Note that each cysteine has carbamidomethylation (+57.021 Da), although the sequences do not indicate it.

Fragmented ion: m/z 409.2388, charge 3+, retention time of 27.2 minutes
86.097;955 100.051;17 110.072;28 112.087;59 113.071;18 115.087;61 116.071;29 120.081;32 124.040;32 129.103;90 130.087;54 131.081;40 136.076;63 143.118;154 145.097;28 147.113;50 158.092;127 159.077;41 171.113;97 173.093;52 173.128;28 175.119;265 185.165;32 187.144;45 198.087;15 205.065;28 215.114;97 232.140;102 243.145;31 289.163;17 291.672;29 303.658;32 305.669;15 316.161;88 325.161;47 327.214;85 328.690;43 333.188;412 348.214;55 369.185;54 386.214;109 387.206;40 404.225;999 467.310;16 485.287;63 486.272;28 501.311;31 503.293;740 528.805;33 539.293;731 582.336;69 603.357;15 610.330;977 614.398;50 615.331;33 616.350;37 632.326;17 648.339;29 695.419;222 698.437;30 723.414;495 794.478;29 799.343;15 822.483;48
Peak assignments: 404.23 y4 | 610.33 b6 | 86.10 imm. L/I | 503.29 y5 | 539.29 b5 | 723.41 b7 | 333.19 y3 | 175.12 y1 | 695.42 a7 | 143.12 a2 | 158.09 y1-NH3 | 386.21 y4-H2O | 232.14 y2 | 215.11 y2-NH3 | 171.11 b2 | 316.16 y3-NH3 | 327.21 b3 | 582.34 a6 | 485.29 y5-H2O | 112.09 imm. R-NH3 | 369.19 internal RPD | 173.09 internal AT | 822.48 b8 | 159.08 internal TG | 131.08 internal TG-CO | 243.15 y5-H2O^2 | 145.10 internal AT-CO | 305.67 b6^2
Peptide candidates:
  AVRPDAIVATGR (firm)
PTMs: none | Chemical formula: C52H92N18O16 | Cleavages seen: 9 of 11 | Neutral mass: 1224.695 Da

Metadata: Species: Burkholderia sp. H5.7(2011). Two Burkholderia strains isolated from uranium-contaminated soil were grown in microcosms with or without uranyl nitrate to study how they cope with uranium stress. Cell proteomes from treated and untreated cultures at day 1, the time of maximum uranium depletion, were compared by label-free shotgun proteomics alongside genome sequencing. Cell pellets lysed in SDS buffer with freeze-thaw and bead beating; SDS-PAGE lanes cut into four sections, in-gel trypsin digestion; nanoLC C18 60 min gradient, Q Exactive HF data-dependent MS/MS; three technical replicates. The protease here was trypsin.